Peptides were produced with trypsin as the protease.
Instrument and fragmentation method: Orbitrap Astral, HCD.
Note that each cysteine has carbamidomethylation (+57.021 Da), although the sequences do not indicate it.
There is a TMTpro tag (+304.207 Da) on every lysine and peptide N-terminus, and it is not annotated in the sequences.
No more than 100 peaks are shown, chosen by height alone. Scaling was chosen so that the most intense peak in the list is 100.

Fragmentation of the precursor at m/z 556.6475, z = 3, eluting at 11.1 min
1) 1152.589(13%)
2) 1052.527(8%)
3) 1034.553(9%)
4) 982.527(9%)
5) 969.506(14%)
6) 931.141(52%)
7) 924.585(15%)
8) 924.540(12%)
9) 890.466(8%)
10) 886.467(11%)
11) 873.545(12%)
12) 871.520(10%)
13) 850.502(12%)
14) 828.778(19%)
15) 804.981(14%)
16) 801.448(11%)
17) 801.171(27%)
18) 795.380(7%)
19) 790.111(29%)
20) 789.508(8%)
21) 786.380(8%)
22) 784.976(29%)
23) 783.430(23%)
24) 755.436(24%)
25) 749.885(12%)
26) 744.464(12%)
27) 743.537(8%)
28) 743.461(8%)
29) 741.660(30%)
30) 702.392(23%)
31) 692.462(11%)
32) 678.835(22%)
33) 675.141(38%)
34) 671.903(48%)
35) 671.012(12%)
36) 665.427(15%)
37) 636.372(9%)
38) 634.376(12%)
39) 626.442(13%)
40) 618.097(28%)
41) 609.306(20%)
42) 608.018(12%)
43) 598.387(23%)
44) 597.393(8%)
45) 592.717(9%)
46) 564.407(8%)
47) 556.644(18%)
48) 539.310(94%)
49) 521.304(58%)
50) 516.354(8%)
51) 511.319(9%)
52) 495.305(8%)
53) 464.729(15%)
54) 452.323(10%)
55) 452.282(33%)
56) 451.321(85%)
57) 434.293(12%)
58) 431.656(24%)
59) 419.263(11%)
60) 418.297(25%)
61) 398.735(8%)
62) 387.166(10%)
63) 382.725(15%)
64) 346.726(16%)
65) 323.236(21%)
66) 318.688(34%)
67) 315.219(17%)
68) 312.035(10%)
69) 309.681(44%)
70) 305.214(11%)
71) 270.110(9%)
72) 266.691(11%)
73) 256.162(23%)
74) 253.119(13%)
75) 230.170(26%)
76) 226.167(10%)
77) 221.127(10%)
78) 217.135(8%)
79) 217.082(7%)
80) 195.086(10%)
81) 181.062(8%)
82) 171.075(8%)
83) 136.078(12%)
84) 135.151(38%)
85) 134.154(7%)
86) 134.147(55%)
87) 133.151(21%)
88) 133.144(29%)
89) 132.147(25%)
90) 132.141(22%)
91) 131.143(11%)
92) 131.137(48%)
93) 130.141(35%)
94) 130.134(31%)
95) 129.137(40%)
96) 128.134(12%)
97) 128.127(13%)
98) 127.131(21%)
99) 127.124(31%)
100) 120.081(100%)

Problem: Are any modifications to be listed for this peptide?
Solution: No, there is none to report.

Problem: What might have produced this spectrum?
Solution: {"FSPFADTFK": 0.99}

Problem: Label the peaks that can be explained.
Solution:
mz,ion
120.081,F immonium
539.310,b2
451.321,y1
521.304,b2-18
134.147,tag reporter
131.137,tag reporter
129.137,tag reporter
135.151,tag reporter
130.141,tag reporter
452.282,b1
127.124,tag reporter
130.134,tag reporter
133.144,tag reporter
132.147,tag reporter
783.430,b4
598.387,y2
132.141,tag reporter
133.151,tag reporter
127.131,tag reporter
969.506,b6
128.127,tag reporter
128.134,tag reporter
434.293,y1-17
131.143,tag reporter
305.214,intact tag
226.167,y1^2
452.323,y1 M+1
511.319,a2
636.372,b3
1052.527,b7-18
398.735,y4-18^2
134.154,tag reporter